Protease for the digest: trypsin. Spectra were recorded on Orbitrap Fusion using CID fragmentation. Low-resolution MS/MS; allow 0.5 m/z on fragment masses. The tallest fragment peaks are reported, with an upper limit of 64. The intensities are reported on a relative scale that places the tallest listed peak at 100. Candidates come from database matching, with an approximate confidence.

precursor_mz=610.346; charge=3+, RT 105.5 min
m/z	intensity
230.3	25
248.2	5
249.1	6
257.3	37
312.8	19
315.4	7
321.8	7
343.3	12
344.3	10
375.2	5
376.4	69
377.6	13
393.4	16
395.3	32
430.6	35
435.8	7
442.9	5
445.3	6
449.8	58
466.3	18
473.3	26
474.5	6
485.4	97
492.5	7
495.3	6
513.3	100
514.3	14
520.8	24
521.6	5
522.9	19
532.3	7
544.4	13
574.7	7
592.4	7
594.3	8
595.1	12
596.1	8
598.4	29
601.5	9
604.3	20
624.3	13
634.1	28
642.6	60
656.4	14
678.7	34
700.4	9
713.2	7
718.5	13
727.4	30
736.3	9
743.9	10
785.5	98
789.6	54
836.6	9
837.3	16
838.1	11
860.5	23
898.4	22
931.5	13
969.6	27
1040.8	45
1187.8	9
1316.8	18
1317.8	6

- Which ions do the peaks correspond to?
  257.3 (y2++); 315.4 (a1); 321.8 (y3++); 343.3 (b1); 376.4 (y1); 377.6 (y1 M+1); 393.4 (b5++); 395.3 (y4++); 430.6 (b2 or y5++); 449.8 (b6++); 466.3 (y6++); 485.4 (b7++); 495.3 (y2-H2O); 513.3 (y2); 514.3 (y2 M+1); 520.8 (b8++); 522.9 (y7++); 594.3 (b9++); 642.6 (y3); 656.4 (b4); 700.4 (y10++); 718.5 (b11-H2O++); 727.4 (b11++); 743.9 (y11++); 785.5 (b5); 789.6 (y4); 860.5 (y5); 931.5 (y6); 969.6 (b7); 1040.8 (b8); 1187.8 (b9); 1316.8 (b10); 1317.8 (b10 M+1)

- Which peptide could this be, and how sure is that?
  (+229.16)-LSPEEIAAFEHK(+229.16) 99%

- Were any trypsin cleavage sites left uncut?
  Zero missed sites.

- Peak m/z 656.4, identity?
  The peak at m/z 656.4 is the ion b4, which here means the first 4 residues (LSPE), charge 1+.